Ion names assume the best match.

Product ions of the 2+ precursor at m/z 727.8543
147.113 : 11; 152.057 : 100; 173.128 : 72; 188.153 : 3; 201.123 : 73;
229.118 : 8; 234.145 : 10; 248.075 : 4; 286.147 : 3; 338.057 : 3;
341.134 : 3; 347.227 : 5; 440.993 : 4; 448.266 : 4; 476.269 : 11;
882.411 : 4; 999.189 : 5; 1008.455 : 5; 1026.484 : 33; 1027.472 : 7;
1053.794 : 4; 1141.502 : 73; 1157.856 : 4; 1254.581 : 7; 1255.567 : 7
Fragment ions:
| m/z | ion |
|---|---|
| 147.113 | y1 |
| 234.145 | y2 |
| 347.227 | y3 |
| 476.269 | y4 |
| 882.411 | y7 |
| 1026.484 | y9 |
| 1141.502 | y10 |
| 1254.581 | y11 |
| 201.123 | b2 |
| 1008.455 | y9-H2O |
| 173.128 | a2 |
| 229.118 | internal ID |
Likeliest peptide: SLIDGSENYEISK [very high]
Elemental formula: C62H99N15O25; Precursor mass error: +0.3 ppm; Intensity explained: 67%; Backbone bonds with an ion: 8 of 12; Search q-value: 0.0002; Protein: PIN domain-containing protein (smg-6, Q9BL68); Order not fixed by the main ion series: S1-L2, G5-S6, E7-Y9

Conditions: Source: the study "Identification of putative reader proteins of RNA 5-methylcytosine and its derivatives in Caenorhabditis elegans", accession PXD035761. The sample was taken from Caenorhabditis elegans. Experimental condition: material: whole worm lysate, RNA bait pulldown; time: gravid adult; medium: NGM plates with E. coli HB101. Digested with trypsin. Spectra were acquired on Q Exactive. The software merged each recognised isotope cluster into one peak at charge 1.